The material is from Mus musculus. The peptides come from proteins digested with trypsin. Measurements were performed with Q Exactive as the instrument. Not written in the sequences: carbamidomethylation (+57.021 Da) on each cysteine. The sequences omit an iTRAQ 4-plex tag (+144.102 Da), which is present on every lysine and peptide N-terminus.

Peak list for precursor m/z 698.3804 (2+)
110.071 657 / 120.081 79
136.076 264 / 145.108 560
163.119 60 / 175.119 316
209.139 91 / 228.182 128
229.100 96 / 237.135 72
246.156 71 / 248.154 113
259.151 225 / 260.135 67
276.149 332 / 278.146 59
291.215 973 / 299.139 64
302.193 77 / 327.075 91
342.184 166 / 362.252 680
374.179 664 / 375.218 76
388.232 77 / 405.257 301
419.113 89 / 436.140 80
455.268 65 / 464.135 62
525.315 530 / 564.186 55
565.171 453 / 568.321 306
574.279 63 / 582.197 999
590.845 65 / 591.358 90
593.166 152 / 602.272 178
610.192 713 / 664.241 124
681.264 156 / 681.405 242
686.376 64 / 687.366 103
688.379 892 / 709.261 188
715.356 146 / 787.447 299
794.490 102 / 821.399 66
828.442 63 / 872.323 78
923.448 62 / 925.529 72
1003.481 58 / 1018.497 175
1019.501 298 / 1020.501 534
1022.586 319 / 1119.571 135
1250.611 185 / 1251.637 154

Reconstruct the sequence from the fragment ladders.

The precursor is at m/z 698.3804, its charge is 2+, and its neutral mass is 1394.746 Da.

y series, C-terminal residue first, counted from water plus a proton (19.018):
y1 291.215: +272.197 = K(+144.10)
y2 405.257: +114.042 = N
y3 568.321: +163.064 = Y
y4 681.405: +113.084 = L/I
y5 794.490: +113.085 = L/I
y6 925.529: +131.039 = M
y7 1022.586: +97.057 = P
Last y ion to whole peptide (MH+): 373.17 = a gap that could be D + N, after taking off the terminal +144.10

For the b series, read from the N-terminus and start from a proton (1.007):
b1 259.151: +258.144 = N with the terminal +144.10
b2 374.179: +115.028 = D
b4 602.272: +228.093 = a gap that could be D + L/I, or E + V, or M + P, or N + N
b5 715.356: +113.084 = L/I
b6 828.442: +113.086 = L/I
What remains between the final b ion and the whole peptide (MH+, less water)? 549.30 = a gap that this step does not resolve

Matched to NDPMLLYNK, 1394.747 Da calc. The ladders do not distinguish L from I.

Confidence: 99%
Fragment matches: 136.08 is Y immonium, 145.11 is tag ion, 259.15 is b1, 291.22 is y1, 342.18 is int PML, 374.18 is b2, 388.23 is y2-NH3, 405.26 is y2, 455.27 is int PMLL, 568.32 is y3, 574.28 is a4, 602.27 is b4, 681.41 is y4, 687.37 is a5, 715.36 is b5, 794.49 is y5, 828.44 is b6, 925.53 is y6, 1022.59 is y7